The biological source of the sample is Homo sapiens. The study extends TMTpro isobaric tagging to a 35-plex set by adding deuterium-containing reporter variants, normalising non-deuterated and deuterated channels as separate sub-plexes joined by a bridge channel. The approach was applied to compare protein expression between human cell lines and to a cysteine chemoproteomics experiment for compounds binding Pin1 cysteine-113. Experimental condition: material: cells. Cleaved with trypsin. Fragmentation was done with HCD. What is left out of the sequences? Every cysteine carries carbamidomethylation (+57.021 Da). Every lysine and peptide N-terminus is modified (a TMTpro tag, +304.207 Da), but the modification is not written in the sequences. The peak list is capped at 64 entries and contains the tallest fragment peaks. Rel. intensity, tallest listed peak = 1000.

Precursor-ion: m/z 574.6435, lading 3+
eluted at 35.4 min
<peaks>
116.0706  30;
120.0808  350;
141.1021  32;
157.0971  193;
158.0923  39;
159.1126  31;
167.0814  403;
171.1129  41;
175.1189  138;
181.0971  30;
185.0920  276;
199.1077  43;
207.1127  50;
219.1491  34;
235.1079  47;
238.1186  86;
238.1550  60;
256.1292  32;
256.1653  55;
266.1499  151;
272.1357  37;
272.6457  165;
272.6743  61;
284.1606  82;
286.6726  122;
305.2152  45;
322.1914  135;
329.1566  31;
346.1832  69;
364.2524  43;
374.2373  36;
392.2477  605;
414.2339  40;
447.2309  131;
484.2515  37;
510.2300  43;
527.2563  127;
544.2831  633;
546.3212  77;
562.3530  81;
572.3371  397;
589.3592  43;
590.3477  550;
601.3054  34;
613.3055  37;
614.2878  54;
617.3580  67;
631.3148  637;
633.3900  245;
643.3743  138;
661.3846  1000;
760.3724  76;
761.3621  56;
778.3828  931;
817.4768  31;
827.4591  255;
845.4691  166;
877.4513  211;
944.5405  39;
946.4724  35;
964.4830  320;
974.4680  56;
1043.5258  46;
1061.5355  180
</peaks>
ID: SPTAPSVFSPTGNR
Probability: 0.99
Lower-ranked matches: -
Modifications: only the fixed ones
Monoisotopic mass: 1720.9069 Da
Precursor error: +1.0 ppm
Source protein: Negative elongation factor A (NELFA, Q9H3P2)
Protein positions: 225-238
Order not shown by the fragments: P2-T3, G12-N13
Peak assignments:
<peaks>
116.0706  30 <?>;
120.0808  350 <imm(F)>;
141.1021  32 <?>;
157.0971  193 <internal PS-CO>;
158.0923  39 <y1-NH3>;
159.1126  31 <?>;
167.0814  403 <internal PS-H2O>;
171.1129  41 <internal PT-CO>;
175.1189  138 <y1>;
181.0971  30 <internal PT-H2O>;
185.0920  276 <internal PS>;
199.1077  43 <internal PT>;
207.1127  50 <internal FS-CO>;
219.1491  34 <?>;
235.1079  47 <internal FS>;
238.1186  86 <internal APS-H2O>;
238.1550  60 <?>;
256.1292  32 <internal APS>;
256.1653  55 <?>;
266.1499  151 <internal PSV-H2O>;
272.1357  37 <y2-NH3>;
272.6457  165 <y5++>;
272.6743  61 <?>;
284.1606  82 <internal PSV>;
286.6726  122 <?>;
305.2152  45 <intact tag>;
322.1914  135 <?>;
329.1566  31 <y3-NH3>;
346.1832  69 <y3>;
364.2524  43 <a1>;
374.2373  36 <?>;
392.2477  605 <b1>;
414.2339  40 <?>;
447.2309  131 <y4>;
484.2515  37 <?>;
510.2300  43 <?>;
527.2563  127 <y5-NH3>;
544.2831  633 <y5>;
546.3212  77 <?>;
562.3530  81 <a3>;
572.3371  397 <b3-H2O>;
589.3592  43 <?>;
590.3477  550 <b3>;
601.3054  34 <?>;
613.3055  37 <y6-H2O>;
614.2878  54 <y6-NH3>;
617.3580  67 <?>;
631.3148  637 <y6>;
633.3900  245 <a4>;
643.3743  138 <b4-H2O>;
661.3846  1000 <b4>;
760.3724  76 <y7-H2O>;
761.3621  56 <y7-NH3>;
778.3828  931 <y7>;
817.4768  31 <a6>;
827.4591  255 <b6-H2O>;
845.4691  166 <b6>;
877.4513  211 <y8>;
944.5405  39 <b7>;
946.4724  35 <y9-H2O>;
964.4830  320 <y9>;
974.4680  56 <?>;
1043.5258  46 <y10-H2O>;
1061.5355  180 <y10>
</peaks>